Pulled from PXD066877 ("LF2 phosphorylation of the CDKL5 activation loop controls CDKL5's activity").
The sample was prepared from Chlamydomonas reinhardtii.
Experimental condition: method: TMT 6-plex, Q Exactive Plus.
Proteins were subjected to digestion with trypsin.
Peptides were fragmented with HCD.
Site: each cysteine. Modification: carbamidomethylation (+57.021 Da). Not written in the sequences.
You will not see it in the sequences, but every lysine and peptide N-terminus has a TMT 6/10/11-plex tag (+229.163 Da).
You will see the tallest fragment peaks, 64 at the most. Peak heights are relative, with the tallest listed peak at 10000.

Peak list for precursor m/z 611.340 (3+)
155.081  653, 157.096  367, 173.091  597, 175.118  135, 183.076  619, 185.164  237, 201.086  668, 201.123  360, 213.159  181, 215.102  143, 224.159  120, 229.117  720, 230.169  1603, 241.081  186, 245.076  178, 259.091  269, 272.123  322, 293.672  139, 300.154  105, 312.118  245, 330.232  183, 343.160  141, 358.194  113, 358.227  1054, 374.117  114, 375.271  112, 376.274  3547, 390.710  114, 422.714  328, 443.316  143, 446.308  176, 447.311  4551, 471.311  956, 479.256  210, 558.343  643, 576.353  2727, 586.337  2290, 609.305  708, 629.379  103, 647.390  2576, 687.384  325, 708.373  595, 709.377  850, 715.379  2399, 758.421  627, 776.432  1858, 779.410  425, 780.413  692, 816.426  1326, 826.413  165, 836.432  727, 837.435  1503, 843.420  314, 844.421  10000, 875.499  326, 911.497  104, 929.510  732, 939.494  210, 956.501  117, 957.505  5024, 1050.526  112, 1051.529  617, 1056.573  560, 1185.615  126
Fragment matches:
ion	m/z
y1 +K	376.27
y2 +A	447.31
y2²⁺	224.16
y3 +E	576.35
y4 +A	647.39
y5 +E	776.43
y6 +V	875.50
b1 +Q	358.23
b2 +I	471.31
b3 +D	586.34
b4 +E	715.38
b5 +E	844.42
b6 +L	957.51
b7 +V	1056.57
b8 +E	1185.62
y4-H2O	629.38
y5-H2O	758.42
b5-H2O	826.41
b6-H2O	939.49
a1	330.23
a2	443.32
a3	558.34
a4	687.38
a5	816.43
a6	929.51
int. EA-CO	173.09
int. EA-H2O	183.08
int. LV-CO	185.16
int. EA	201.09
int. ID-CO	201.12
int. LV	213.16
int. ID	229.12
int. EE-H2O	241.08
int. DE	245.08
int. EE	259.09
int. AEA	272.12
int. VEA	300.15
int. DEE	374.12
whole tag	230.17
Top hit: QIDEELVEAEAK, probability 0.99
Matched intensity: 83%
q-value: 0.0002
Precursor neutral mass: 1830.998 Da
Stretches of unproven order: none